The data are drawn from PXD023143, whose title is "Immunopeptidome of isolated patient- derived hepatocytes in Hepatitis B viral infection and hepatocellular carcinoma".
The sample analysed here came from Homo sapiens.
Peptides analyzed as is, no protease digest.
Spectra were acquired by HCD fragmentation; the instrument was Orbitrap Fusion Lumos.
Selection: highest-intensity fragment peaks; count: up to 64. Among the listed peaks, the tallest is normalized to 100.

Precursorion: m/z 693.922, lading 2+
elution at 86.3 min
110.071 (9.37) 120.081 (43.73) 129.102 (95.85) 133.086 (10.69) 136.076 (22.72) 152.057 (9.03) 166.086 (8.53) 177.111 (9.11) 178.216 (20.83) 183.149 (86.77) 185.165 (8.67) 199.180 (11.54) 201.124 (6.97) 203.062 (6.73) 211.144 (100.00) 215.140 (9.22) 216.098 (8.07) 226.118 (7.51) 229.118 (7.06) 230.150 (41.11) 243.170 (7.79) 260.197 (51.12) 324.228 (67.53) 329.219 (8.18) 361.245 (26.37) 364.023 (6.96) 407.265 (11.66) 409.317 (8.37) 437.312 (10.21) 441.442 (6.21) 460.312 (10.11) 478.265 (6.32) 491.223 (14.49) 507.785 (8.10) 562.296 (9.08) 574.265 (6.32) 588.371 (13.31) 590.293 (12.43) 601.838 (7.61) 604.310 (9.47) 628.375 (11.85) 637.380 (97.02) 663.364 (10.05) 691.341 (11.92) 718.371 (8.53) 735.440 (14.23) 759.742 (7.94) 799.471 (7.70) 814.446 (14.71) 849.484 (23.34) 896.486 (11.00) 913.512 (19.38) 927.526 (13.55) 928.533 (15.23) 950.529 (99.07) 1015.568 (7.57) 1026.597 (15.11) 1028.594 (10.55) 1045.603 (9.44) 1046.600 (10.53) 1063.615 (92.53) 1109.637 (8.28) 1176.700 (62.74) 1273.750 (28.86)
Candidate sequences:
  IPLLTNFQVTKL: 0.99
Modifications: none; Formula: C66H111N15O17; Explained intensity: 71%; Bond coverage: 11 of 11; Protein match: Carbamoyl-phosphate synthase [ammonia], mitochondrial (CPS1, P31327); Protein positions: 1461-1472; Species: Homo sapiens; Precursor neutral mass: 1385.829 Da; Stretches of unproven order: none
Peak identities: [(211.144, "b2"), (950.529, "y8"), (637.380, "y11++"), (1063.615, "y9"), (183.149, "a2"), (324.228, "b3"), (1176.700, "y10"), (260.197, "y2"), (120.081, "immonium F"), (230.150, "internal TK"), (1273.750, "y11"), (361.245, "y3"), (849.484, "y7"), (928.533, "b8 isotope"), (1026.597, "b9"), (491.223, "internal TNFQ"), (735.440, "y6"), (927.526, "b8"), (588.371, "y5"), (628.375, "b11++"), (1046.600, "y9-H2O isotope"), (437.312, "b4"), (460.312, "y4"), (1045.603, "y9-H2O"), (215.140, "internal LT"), (409.317, "a4"), (1109.637, "b10-H2O"), (329.219, "internal VTK"), (216.098, "internal TN"), (243.170, "y2-NH3"), (799.471, "b7"), (201.124, "internal VT")]